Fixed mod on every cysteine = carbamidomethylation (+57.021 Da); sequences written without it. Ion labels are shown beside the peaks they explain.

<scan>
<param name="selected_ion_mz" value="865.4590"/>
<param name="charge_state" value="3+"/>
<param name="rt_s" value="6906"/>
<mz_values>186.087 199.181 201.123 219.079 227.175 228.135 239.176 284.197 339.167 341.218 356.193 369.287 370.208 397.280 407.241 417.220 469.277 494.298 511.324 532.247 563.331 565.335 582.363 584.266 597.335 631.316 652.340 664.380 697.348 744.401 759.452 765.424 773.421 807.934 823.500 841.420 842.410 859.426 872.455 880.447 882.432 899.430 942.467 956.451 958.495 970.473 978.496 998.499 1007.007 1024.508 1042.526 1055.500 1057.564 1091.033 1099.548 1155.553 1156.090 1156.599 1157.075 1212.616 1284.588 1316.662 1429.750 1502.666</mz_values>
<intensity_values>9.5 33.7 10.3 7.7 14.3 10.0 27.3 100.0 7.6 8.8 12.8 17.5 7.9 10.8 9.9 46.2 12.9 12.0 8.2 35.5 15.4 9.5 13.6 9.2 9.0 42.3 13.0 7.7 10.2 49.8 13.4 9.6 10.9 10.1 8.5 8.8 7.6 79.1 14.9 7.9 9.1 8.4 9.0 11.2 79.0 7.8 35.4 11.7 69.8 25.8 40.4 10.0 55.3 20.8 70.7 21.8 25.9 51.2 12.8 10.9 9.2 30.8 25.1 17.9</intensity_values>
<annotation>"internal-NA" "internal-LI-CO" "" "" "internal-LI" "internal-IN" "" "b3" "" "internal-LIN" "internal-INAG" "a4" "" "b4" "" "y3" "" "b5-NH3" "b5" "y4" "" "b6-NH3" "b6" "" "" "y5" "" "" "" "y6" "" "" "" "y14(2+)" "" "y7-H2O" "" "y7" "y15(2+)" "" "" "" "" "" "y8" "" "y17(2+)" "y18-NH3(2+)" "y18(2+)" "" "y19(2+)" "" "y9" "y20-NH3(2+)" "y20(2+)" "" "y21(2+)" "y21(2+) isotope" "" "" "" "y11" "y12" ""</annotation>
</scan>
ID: VALINAGPDEGKLCVVVDLVDQNR
P(correct): 99%
Modifications: only the fixed ones | Elemental formula: C111H188N32O37S | Precursor mass error: +0.7 ppm | Explained intensity: 75% | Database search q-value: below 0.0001 | Source protein: Large ribosomal subunit protein eL14 (NEMVEDRAFT_v1g244001, A7SAM6) | Organism: Nematostella vectensis | Neutral mass: 2593.355 Da

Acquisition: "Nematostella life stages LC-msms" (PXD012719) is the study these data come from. The origin of the sample is Nematostella vectensis. The digest was prepared with trypsin. Mass spectrometer: Q Exactive. Fragmentation method: HCD.